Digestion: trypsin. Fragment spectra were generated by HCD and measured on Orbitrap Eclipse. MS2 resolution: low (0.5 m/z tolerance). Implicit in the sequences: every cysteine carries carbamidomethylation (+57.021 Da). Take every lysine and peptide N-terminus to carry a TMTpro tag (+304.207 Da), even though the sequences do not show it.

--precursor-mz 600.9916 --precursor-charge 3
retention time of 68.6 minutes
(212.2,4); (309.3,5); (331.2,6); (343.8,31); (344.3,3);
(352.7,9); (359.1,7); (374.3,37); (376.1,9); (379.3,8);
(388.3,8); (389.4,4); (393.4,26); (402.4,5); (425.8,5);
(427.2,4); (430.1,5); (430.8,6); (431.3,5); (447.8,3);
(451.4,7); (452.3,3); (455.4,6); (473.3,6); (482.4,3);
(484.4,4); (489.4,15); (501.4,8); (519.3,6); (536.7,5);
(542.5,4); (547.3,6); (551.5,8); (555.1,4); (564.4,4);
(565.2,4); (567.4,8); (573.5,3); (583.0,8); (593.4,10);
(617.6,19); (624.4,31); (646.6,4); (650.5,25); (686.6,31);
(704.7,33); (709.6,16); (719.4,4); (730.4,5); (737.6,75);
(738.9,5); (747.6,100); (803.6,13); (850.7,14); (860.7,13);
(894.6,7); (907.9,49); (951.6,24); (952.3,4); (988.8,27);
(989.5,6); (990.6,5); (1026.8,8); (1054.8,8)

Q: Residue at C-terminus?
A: Arginine [R].

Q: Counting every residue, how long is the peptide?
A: Its length is 14 residues.

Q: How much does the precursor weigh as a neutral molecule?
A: 1799.953 Da, where the mass equals 3 times (m/z − 1.00728).

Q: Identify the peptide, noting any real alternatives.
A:
1) FDGLLGFPGGFVDR: confident

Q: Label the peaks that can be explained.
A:
374.3	y7^2
567.4	b2
593.4	y5
624.4	b3
650.5	y6
709.6	a4
737.6	b4
747.6	y7
850.7	b5
894.6	y8
907.9	b6
951.6	y9
1054.8	b7